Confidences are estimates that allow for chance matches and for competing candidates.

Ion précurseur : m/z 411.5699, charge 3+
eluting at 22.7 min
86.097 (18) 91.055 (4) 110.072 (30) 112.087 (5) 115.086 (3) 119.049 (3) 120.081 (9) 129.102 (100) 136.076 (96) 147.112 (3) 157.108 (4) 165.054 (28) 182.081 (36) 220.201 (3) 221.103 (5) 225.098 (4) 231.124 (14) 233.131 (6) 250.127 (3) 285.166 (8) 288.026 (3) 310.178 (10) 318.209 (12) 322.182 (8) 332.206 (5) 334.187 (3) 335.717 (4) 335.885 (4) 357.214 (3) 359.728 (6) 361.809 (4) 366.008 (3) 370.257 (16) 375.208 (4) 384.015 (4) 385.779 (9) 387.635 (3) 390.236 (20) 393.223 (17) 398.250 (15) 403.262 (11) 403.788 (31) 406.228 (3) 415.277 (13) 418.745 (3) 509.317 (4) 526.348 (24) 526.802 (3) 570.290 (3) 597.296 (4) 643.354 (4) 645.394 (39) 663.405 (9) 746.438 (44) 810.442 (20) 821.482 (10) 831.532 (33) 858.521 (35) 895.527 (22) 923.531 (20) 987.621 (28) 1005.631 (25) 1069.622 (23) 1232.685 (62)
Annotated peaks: 86.097 (L/I immonium), 110.072 (H immonium), 112.087 (R-NH3 immonium), 136.076 (Y immonium), 182.081 (y1), 285.166 (b2), 310.178 (y2), 332.206 (b5++), 370.257 (a3), 390.236 (precursor-CH4SO+++), 398.250 (b3), 406.228 (y3-NH3), 509.317 (b4-NH3), 526.348 (b4), 570.290 (y4), 643.354 (y5-CH4SO), 645.394 (b5-H2O), 663.405 (b5), 746.438 (b6-CH4SO), 810.442 (b6), 895.527 (a7), 923.531 (b7), 987.621 (b8-CH4SO)
Sequences that fit:
1. RQIKHM(ox)IKY	0.99
Modified residues: oxidation on M6; Formula: C55H93N17O13S; Backbone bonds with an ion: 7 of 8; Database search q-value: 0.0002; Source protein: Protein RER1 (RER1, O15258); Residues: 164-172; Organism: Homo sapiens; Order not shown by the fragments: R1-Q2

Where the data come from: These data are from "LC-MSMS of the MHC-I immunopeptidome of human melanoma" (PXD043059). Taxonomy: Homo sapiens. The peptides were analyzed without enzymatic digestion. The instrument was orbitrap.